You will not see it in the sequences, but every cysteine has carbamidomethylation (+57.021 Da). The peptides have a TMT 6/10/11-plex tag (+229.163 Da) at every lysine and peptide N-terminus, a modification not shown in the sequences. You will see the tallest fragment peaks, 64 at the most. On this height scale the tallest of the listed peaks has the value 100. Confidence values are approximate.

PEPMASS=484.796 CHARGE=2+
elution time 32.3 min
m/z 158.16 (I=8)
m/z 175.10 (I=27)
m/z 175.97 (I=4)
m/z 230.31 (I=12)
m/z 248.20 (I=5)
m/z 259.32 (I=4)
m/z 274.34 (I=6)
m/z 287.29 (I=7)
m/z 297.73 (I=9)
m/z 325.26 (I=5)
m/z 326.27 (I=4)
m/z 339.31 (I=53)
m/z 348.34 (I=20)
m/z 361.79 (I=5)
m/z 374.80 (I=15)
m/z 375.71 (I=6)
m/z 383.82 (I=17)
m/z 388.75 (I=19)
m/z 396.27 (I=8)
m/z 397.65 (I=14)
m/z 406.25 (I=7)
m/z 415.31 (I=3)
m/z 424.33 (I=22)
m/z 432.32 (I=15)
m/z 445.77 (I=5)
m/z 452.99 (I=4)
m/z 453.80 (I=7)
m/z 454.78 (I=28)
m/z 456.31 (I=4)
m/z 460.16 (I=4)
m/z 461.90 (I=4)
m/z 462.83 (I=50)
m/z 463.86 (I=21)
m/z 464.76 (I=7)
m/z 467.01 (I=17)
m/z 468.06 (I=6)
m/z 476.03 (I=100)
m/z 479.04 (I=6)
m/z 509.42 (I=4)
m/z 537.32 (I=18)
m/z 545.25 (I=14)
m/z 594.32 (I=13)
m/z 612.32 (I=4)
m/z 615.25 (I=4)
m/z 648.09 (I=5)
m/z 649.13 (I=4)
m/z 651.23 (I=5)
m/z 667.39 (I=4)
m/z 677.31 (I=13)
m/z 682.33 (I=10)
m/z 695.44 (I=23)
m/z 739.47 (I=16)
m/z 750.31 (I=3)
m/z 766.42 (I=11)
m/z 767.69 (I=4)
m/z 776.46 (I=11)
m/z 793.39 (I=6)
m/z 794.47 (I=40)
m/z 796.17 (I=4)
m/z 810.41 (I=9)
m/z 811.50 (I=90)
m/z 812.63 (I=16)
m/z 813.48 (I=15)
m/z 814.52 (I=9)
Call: GHLGTVR (firm, 99%)
Molecular formula: C39[13C]4H74N13[15N]O11
Calculated mass: 967.5766 Da
Cleavages seen: 6 of 6
Protein match: POC1 centriolar protein A (PAPYR_7400, A0ABQ8UD82)
Stretches of unproven order: none
Fragment assignments: 476.03 (parent-H2O^2+); 794.47 (b6); 175.10 (y1); 695.44 (b5); 424.33 (b2); 348.34 (b5^2+); 537.32 (b3); 432.32 (y4); 545.25 (y5); 594.32 (b4); 677.31 (b5-H2O); 776.46 (b6-H2O); 682.33 (y6); 158.16 (y1-NH3); 396.27 (a2); 287.29 (b1); 406.25 (b2-H2O); 274.34 (y2); 259.32 (a1); 667.39 (a5); 509.42 (a3); 415.31 (y4-NH3)

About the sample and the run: Source organism: Paratrimastix pyriformis. Sample details: material: cells; tmt channels: differential centrifugation subcellular fractions (LOPIT). Proteins were digested with trypsin. Fragment spectra were generated by CID and measured on Orbitrap Fusion. Expect fragment mass errors of up to 0.5 m/z.